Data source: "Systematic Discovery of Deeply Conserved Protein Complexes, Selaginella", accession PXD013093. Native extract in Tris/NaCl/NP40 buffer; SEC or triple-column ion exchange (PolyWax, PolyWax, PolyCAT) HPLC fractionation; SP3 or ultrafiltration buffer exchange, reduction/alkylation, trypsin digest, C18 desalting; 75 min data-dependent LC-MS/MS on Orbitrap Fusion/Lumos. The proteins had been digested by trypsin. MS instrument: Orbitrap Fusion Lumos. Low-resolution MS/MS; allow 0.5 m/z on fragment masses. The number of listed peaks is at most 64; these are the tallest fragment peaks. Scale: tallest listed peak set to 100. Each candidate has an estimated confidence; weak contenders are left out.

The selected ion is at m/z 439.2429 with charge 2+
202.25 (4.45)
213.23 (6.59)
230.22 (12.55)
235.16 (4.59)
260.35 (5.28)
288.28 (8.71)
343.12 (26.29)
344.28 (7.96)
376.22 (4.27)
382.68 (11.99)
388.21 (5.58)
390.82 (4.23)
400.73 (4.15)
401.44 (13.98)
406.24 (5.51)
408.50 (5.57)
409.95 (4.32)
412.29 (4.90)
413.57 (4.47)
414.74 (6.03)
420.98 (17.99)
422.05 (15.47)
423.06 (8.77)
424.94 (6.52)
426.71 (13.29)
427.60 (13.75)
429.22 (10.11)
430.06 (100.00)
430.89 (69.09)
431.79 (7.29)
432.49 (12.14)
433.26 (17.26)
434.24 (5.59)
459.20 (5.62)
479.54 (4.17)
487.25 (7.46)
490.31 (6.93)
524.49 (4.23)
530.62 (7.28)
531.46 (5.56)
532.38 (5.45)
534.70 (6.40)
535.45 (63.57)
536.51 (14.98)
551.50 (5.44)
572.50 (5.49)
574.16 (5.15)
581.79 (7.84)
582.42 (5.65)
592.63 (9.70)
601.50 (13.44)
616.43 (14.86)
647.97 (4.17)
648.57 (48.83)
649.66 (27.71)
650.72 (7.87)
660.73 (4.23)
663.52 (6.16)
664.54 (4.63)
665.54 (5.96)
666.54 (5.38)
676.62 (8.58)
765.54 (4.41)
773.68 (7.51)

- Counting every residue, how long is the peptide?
  The peptide has 7 residues.

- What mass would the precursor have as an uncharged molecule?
  876.471 Da [(m/z − 1.00728) × 2].

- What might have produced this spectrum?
  NDIFQLK (95%)

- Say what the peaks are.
  430.06 (prec-H2O 2+); 535.45 (y4); 648.57 (y5); 343.12 (b3); 536.51 (y4 13C); 601.50 (b5-NH3); 230.22 (b2); 382.68 (y6 2+); 490.31 (b4); 213.23 (b2-NH3); 388.21 (y3); 260.35 (y2); 202.25 (a2)

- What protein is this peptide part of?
  Auxin transport protein BIG (BIG1-1, D8QVR5), residues 1347 to 1353; the same sequence is also encoded elsewhere (other genes: 1).

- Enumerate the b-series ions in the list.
  b2, b3 and b4.

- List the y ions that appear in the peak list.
  y2, y3, y4, y5 and y6.